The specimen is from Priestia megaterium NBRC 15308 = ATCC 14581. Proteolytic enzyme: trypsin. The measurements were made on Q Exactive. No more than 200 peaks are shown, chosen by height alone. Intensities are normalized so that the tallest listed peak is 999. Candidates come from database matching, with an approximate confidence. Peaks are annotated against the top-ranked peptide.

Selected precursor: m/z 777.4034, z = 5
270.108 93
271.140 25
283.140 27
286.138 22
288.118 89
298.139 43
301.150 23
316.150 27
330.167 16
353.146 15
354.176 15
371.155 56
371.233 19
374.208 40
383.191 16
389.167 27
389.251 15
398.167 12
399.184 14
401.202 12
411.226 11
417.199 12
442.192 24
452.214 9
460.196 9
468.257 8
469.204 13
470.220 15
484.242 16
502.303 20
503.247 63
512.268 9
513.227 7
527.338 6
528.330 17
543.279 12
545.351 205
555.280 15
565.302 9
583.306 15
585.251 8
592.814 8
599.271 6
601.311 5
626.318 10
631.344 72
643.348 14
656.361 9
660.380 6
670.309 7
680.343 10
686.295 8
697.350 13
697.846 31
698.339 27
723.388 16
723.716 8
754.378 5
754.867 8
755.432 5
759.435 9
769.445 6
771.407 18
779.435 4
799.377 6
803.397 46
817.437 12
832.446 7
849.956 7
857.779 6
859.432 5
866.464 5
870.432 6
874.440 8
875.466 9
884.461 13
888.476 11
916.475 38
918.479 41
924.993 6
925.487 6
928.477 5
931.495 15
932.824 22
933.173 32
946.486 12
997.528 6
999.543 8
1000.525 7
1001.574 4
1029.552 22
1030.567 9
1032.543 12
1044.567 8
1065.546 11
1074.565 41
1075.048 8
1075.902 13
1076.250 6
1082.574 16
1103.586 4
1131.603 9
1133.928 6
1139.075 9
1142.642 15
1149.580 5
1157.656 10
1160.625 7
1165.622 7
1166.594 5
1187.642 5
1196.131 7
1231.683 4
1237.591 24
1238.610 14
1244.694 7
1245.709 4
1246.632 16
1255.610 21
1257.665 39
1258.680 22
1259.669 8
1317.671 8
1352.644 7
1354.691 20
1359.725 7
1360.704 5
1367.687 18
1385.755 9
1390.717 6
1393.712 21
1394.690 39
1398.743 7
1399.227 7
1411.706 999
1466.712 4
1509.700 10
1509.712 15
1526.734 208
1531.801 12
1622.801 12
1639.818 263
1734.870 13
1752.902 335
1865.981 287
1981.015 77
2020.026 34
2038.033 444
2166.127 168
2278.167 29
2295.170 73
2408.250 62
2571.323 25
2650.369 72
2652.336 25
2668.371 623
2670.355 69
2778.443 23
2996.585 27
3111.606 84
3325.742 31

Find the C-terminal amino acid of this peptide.
That is arginine (R).

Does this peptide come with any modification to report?
No, none.

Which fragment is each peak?
545.351 y4; 660.380 y5 +D; 468.257 y7^2 +FQ; 1082.574 y8 +F; 1354.691 y11 +GNT; 1411.706 y12 +G; 1526.734 y13 +D; 1639.818 y14 +I; 1752.902 y15 +L; 1865.981 y16 +I; 1981.015 y17 +D; 2038.033 y18 +G; 2166.127 y19 +K; 2295.170 y20 +E; 2408.250 y21 +L; 2571.323 y22 +Y; 857.779 y22^3; 2668.371 y23 +P; 1398.743 y24^2 +K; 932.824 y24^3; 2996.585 y26 +SL; 3111.606 y27 +D; 3325.742 y29 +TI; 271.140 b4; 859.432 b17^2; 527.338 y4-H2O; 528.330 y4-NH3; 643.348 y5-NH3; 771.407 y6-NH3; 918.479 y7-NH3; 1065.546 y8-NH3; 1166.594 y9-NH3; 583.306 y9-H2O^2; 1394.690 y12-NH3; 697.350 y12-H2O^2; 697.846 y12-NH3^2; 1509.712 y13-NH3; 754.867 y13-H2O^2; 1622.801 y14-NH3; 2020.026 y18-H2O; 1074.565 y19-H2O^2; 1075.048 y19-NH3^2; 1139.075 y20-H2O^2; 2650.369 y23-H2O; 2778.443 y24-H2O; 354.176 b5-H2O; 469.204 b6-H2O; 754.378 b9-H2O; 270.108 int(ATD-H2O); 286.138 int(GDI); 288.118 int(ATD); 298.139 int(IDS-H2O); 301.150 int(KGD); 316.150 int(IDS); 330.167 int(TID); 374.208 int(PYL); 389.167 int(TDAT); 401.202 int(DATI); 417.199 int(TIDS); 502.303 int(LKPY); 503.247 int(PYLE); 631.344 int(PYLEK)

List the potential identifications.
AGAATDATIDSLKPYLEKGDILIDGGNTFFQDTIRR (firm)

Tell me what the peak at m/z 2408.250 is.
The identity of the m/z 2408.250 peak is y21: the last 21 residues (LEKGDILIDGGNTFFQDTIRR), charge 1+.

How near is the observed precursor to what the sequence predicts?
The deviation from the calculated m/z of 777.4033 is +0.2 ppm.